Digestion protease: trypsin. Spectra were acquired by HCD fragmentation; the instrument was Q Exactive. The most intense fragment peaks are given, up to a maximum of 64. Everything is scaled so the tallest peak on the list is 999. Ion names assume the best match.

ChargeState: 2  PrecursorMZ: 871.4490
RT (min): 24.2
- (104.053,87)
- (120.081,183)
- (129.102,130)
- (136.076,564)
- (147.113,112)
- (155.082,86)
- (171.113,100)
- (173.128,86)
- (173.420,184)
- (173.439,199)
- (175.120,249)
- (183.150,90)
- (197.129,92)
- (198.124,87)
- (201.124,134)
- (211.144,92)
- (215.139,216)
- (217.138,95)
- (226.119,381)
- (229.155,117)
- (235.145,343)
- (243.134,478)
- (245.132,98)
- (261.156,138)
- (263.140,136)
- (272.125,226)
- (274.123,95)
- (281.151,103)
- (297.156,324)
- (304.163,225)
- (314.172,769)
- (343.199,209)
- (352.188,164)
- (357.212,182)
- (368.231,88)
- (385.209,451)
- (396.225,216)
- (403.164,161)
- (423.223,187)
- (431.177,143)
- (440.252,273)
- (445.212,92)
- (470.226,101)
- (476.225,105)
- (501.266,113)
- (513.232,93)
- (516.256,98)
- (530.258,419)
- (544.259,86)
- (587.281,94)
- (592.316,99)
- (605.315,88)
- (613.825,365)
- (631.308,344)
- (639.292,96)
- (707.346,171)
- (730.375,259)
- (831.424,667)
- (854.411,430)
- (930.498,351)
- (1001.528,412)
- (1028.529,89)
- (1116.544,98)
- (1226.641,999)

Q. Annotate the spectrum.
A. 175.120 = y1 +R; 304.163 = y2 +E; 530.258 = y4 +PE; 631.308 = y5 +T; 730.375 = y6 +V; 831.424 = y7 +T; 930.498 = y8 +V; 1001.528 = y9 +A; 501.266 = y9 2+; 1226.641 = y11 +PQ; 613.825 = y11 2+; 243.134 = b2 +LE; 314.172 = b3 +A; 385.209 = b4 +A; 513.232 = y4-NH3; 605.315 = y11-NH3 2+; 215.139 = a2; 357.212 = a4; 171.113 = int. AV; 173.128 = int. VT-CO; 198.124 = int. PQ-CO; 201.124 = int. VT; 226.119 = int. PQ; 272.125 = int. EAA; 274.123 = int. AAM; 297.156 = int. PQA; 396.225 = int. PQAV; 403.164 = int. EAAM; 104.053 = M immonium

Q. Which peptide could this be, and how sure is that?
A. LEAAMPQAVTVTPEER
Conf.: 99%
Next best: none

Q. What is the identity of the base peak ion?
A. What appears at m/z 1226.641 is y11, namely the last 11 residues (PQAVTVTPEER), charge 1+.

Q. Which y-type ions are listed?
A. y1, y2, y4, y5, y6, y7, y8, y9 and y11.

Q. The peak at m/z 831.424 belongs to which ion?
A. The ion observed at m/z 831.424 is y7. It represents the last 7 residues (TVTPEER), charge 1+.